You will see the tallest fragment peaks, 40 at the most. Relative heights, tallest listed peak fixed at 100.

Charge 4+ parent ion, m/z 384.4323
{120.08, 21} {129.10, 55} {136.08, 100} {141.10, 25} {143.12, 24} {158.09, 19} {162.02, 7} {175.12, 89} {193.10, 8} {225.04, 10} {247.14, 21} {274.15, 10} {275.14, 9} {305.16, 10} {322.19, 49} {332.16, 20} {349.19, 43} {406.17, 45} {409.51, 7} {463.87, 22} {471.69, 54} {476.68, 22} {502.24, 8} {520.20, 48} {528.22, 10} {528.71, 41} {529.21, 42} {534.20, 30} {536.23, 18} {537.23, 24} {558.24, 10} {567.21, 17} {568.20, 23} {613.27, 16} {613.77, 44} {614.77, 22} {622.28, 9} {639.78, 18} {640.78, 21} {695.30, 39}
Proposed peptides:
1. KYGLNM[+15.9949]CRQCFR (90%)
Chemical formula: C64H103N21O17S3
Monoisotopic mass: 1533.7003 Da
Intensity explained: 58%
Bond coverage: 5 of 11
Protein match: Small ribosomal subunit protein uS14 (RPS29, P62273)
Residues: 33-44
Organism: Homo sapiens
Residues the ladder does not order: K1-Y2, N5-C10
Marked peaks: imm(F) = 120.08, imm(Y) = 136.08, y1-NH3 = 158.09, y1 = 175.12, b2-H2O = 274.15, b2-NH3 = 275.14, y2-NH3 = 305.16, y2 = 322.19, b3-NH3 = 332.16, b3 = 349.19, y7-NH3 2+ = 471.69, y8-NH3 2+ = 528.71, y8-NH3 2+ 13C = 529.21, y4-NH3 = 536.23, y8 2+ = 537.23, y10-NH3 2+ = 613.77, y10 2+ = 622.28, y11-NH3 2+ = 695.30

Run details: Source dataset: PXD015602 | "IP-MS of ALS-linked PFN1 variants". Sample species: Homo sapiens. Cleavage enzyme: trypsin. Instrument: Q Exactive (fragmentation by HCD).